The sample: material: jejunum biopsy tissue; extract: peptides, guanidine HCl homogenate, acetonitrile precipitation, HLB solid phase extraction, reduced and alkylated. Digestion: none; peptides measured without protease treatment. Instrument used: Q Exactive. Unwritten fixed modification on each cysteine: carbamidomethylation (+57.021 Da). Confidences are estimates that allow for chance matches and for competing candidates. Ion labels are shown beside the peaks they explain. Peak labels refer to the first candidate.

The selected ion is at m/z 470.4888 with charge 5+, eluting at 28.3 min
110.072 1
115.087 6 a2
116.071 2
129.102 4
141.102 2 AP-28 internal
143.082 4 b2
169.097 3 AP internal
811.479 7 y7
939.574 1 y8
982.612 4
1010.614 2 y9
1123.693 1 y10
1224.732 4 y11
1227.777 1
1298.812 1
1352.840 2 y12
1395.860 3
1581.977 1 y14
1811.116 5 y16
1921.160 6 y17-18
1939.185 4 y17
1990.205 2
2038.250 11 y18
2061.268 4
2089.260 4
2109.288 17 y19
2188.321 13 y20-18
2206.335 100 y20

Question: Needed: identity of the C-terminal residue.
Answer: It is valine (V).

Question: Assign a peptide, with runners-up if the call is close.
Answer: AAPAVQTKTKKTLAKPNIRNVV (prob. 99%)

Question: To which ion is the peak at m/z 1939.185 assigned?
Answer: That peak, m/z 1939.185, is y17: the last 17 residues (QTKTKKTLAKPNIRNVV), charge 1+.

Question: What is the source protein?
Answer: Trifunctional enzyme subunit beta, mitochondrial (HADHB, P55084), residues 34 to 55.

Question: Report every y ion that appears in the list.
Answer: y7, y8, y9, y10, y11, y12, y14, y16, y17, y18, y19 and y20.

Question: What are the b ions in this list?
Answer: b2.